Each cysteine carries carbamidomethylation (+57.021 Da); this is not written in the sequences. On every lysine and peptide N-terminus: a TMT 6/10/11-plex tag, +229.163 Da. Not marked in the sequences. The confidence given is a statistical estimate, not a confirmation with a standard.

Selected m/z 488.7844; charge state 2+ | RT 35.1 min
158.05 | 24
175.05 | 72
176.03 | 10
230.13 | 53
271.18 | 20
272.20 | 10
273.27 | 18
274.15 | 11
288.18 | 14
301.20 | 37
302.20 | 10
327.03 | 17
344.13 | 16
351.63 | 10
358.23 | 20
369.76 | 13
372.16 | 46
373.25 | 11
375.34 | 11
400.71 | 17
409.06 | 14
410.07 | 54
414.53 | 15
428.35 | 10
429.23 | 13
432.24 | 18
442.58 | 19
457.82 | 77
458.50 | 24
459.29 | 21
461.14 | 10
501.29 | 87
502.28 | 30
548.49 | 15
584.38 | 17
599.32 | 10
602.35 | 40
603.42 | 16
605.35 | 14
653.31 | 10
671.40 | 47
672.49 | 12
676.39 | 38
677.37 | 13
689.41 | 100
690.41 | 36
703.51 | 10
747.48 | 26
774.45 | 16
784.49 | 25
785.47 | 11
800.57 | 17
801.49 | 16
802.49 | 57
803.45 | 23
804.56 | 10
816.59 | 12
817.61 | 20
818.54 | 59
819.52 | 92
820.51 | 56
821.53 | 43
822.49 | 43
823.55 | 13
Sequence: AAETSLR - firm, 99%
Modified residues: only the fixed ones; Monoisotopic mass: 975.5552 Da; Precursor error: -1.0 ppm; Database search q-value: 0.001; Source protein: DhaK domain-containing protein (PCAL00307_LOCUS17446, A0A7S4EBD5); Order not shown by the fragments: none
Peak annotations: 175.05 is y1 | 288.18 is y2 | 375.34 is y3 | 605.35 is y5 | 676.39 is y6 | 301.20 is b1 | 372.16 is b2 | 501.29 is b3 | 602.35 is b4 | 689.41 is b5 | 802.49 is b6 | 158.05 is y1-NH3 | 271.18 is y2-NH3 | 358.23 is y3-NH3 | 584.38 is b4-H2O | 671.40 is b5-H2O | 784.49 is b6-H2O | 273.27 is a1 | 373.25 is b2 iso1 | 502.28 is b3 iso1 | 603.42 is b4 iso1 | 672.49 is b5-H2O iso1 | 677.37 is y6 iso1 | 690.41 is b5 iso1 | 785.47 is b6-H2O iso1 | 803.45 is b6 iso1

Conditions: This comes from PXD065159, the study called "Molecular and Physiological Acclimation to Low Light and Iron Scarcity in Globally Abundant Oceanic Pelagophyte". The sample is from Pelagomonas calceolata. The sample: strain: CCMP1756; material: cells; medium: Aquil synthetic seawater; mixed conditions: iron replete, deplete and resupply at high and low light, day and night, plus pooled reference; fraction: 10. Enzyme used for proteolysis: trypsin. Instrument: LTQ Orbitrap Velos (fragmentation by CID). Fragment masses are of low resolution, good to about 0.5 m/z.